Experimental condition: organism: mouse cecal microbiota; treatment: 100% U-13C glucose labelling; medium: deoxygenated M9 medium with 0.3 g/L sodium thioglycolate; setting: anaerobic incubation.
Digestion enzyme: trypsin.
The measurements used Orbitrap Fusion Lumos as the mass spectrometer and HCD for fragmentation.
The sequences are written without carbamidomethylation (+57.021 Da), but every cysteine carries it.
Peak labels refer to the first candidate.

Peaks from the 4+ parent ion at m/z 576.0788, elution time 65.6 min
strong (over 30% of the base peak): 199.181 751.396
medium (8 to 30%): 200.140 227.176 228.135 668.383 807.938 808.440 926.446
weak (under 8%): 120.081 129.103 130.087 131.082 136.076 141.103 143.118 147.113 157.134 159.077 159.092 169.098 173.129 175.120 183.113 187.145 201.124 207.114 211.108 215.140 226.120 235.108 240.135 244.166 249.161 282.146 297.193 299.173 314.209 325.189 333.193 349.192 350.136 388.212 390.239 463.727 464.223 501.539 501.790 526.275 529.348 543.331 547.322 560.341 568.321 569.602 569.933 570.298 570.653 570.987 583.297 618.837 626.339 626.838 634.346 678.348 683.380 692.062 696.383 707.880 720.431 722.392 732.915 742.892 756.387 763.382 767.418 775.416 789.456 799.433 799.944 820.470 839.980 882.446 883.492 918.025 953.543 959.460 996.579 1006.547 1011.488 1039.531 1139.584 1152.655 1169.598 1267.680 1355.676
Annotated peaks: nothing assigned
Assignment: not identified